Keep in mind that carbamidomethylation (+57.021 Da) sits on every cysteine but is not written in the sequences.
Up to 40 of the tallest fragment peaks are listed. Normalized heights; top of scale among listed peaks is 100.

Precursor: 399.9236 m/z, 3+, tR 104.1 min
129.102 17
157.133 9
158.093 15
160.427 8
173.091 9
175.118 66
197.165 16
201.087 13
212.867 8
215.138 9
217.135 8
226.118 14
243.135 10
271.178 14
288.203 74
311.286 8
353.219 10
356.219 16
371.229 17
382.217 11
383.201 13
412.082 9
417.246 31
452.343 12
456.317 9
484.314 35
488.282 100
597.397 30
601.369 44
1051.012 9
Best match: KLELLLAELR (secure, 99%)
Modified residues: none | Chemical formula: C55H100N14O15 | Bonds covered: 7 of 9
Peak annotations:
129.102 17 ?
157.133 9 ?
158.093 15 y1-NH3
160.427 8 ?
173.091 9 int. AE-CO
175.118 66 y1
197.165 16 ?
201.087 13 int. AE
212.867 8 ?
215.138 9 int. LE-CO
217.135 8 ?
226.118 14 ?
243.135 10 int. LE
271.178 14 y2-NH3
288.203 74 y2
311.286 8 ?
353.219 10 b3-H2O
356.219 16 int. LEL
371.229 17 b3
382.217 11 ?
383.201 13 ?
412.082 9 ?
417.246 31 y3
452.343 12 ?
456.317 9 a4
484.314 35 b4
488.282 100 y4
597.397 30 b5
601.369 44 y5
1051.012 9 ?

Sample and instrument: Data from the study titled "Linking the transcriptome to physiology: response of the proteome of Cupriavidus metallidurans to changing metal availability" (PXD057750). Organism of origin: Cupriavidus metallidurans CH34. enzyme=trypsin. The mass spectrometer used was Orbitrap Exploris 480, with HCD as the fragmentation method.